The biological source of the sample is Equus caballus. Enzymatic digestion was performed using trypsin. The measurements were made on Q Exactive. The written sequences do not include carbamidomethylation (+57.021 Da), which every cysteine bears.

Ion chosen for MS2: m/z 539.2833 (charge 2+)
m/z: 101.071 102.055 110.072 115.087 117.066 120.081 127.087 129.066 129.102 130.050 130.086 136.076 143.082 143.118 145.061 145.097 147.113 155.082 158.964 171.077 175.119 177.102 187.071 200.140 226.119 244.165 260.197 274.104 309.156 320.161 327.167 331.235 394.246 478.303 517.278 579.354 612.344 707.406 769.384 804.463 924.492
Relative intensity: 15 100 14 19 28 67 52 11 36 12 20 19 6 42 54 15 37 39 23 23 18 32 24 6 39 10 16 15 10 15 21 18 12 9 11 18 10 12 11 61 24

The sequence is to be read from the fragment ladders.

From precursor m/z 539.2833 and charge 2+, the neutral mass comes to 1076.552 Da.

y series, C-terminal end first, starting from the mass of water plus a proton (19.018):
y1 147.113: +128.095 = K
y2 260.197: +113.084 = L/I
y3 331.235: +71.038 = A
y4 478.303: +147.068 = F
y5 579.354: +101.051 = T
y6 707.406: +128.052 = Q
y7 804.463: +97.057 = P
From the end of the y ladder to the whole peptide (MH+): 273.10 = a gap (could be C(+57.02) + L/I, or S + W, in either order)

b series | from N-terminus | start H+ (1.007):
b2 145.061: +144.054 = a gap (could be G + S, in either order)
b3 274.104: +129.043 = E

Combined: [gap 144.054]EPQTFALK. These steps give only the mass of each gap. Any L could be I.

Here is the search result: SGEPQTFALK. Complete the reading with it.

SG accounts for the 144.054 gap (calc. 144.053).
Whole peptide: calculated 1076.550 Da, measured 1076.552.

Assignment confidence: 0.99
Assignments: imm Q = 101.071; imm E = 102.055; a2 = 117.066; imm F = 120.081; y1-H2O = 129.102; y1-NH3 = 130.086; b2 = 145.061; y1 = 147.113; y2 = 260.197; b3 = 274.104; internal-PQT-H2O = 309.156; internal-TFA = 320.161; internal-PQT = 327.167; y3 = 331.235; y4 = 478.303; y5 = 579.354; y6 = 707.406; y7 = 804.463